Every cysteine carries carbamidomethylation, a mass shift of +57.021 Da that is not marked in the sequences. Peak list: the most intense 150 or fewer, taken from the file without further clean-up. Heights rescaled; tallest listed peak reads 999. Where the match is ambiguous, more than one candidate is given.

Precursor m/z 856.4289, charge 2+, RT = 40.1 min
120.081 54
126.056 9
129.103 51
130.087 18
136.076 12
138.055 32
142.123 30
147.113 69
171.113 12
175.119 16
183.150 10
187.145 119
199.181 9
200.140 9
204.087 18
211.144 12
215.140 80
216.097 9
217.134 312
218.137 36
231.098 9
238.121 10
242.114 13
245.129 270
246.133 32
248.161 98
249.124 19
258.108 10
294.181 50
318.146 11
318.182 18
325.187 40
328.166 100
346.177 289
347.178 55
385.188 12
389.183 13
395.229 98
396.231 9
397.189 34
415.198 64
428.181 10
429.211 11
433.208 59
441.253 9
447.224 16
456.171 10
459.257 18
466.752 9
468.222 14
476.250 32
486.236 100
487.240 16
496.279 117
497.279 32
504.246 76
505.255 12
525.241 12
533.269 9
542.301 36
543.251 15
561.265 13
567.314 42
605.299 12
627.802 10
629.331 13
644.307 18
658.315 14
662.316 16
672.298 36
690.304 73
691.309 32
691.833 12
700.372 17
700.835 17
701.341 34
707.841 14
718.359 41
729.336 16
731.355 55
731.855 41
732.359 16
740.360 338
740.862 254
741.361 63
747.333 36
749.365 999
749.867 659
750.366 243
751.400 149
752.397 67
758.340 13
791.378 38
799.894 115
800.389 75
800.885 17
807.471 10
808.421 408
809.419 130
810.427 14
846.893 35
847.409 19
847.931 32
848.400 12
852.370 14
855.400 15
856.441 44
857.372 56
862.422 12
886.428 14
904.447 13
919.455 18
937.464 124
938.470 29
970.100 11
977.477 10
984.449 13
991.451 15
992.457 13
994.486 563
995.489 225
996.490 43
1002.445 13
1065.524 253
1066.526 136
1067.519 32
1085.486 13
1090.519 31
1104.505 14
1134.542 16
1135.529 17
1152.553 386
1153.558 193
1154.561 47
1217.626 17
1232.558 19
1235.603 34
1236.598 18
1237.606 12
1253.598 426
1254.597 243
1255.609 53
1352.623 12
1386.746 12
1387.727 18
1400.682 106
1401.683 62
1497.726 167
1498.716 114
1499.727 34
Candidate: ITPFTSAGEGPSATFTK
Estimated confidence: 99%
Mods: none; Calculated mass: 1710.8465 Da; Precursor mass error: -1.9 ppm; Matched intensity: 84%; Protein match: Oncostatin-M-specific receptor subunit beta (OSMR, Q99650); Position in protein: 714-730; Measured neutral mass: 1710.843 Da; Stretches of unproven order: P11-S12
Peak assignments:
147.113 y1
248.161 y2
395.229 y3
496.279 y4
567.314 y5
751.400 y7
808.421 y8
937.464 y9
994.486 y10
1065.524 y11
533.269 y11^2+
1152.553 y12
1253.598 y13
1400.682 y14
700.835 y14^2+
1497.726 y15
749.365 y15^2+
799.894 y16^2+
215.140 b2
459.257 b4
904.447 b9
129.103 y1-H2O
130.087 y1-NH3
919.455 y9-H2O
1134.542 y12-H2O
1135.529 y12-NH3
1235.603 y13-H2O
691.833 y14-H2O^2+
740.360 y15-H2O^2+
791.378 y16-NH3^2+
294.181 b3-H2O
441.253 b4-H2O
542.301 b5-H2O
629.331 b6-H2O
700.372 b7-H2O
886.428 b9-H2O
187.145 a2
216.097 internal-SAG
217.134 internal-PF-CO
242.114 internal-GPS
245.129 internal-PF
249.124 internal-FT
258.108 internal-AGE
328.166 internal-TPF-H2O
346.177 internal-TPF
433.208 internal-PFTS
447.224 internal-TPFT
504.246 internal-PFTSA
561.265 internal-PFTSAG
120.081 imm. F
218.137 internal-PF-CO M+1
246.133 internal-PF M+1
347.178 internal-TPF M+1
396.231 y3 M+1
497.279 y4 M+1
740.862 y15-H2O^2+ M+1
741.361 y15-H2O^2+ M+2
749.867 y15^2+ M+1
750.366 y15^2+ M+2
752.397 y7 M+1
800.389 y16^2+ M+1
800.885 y16^2+ M+2
809.419 y8 M+1
810.427 y8 M+2
938.470 y9 M+1
995.489 y10 M+1
996.490 y10 M+2
1066.526 y11 M+1
1153.558 y12 M+1
1154.561 y12 M+2
1236.598 y13-H2O M+1
1237.606 y13-H2O M+2
1254.597 y13 M+1
1255.609 y13 M+2
1401.683 y14 M+1

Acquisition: Sample species: Homo sapiens. How were the ions fragmented? By HCD.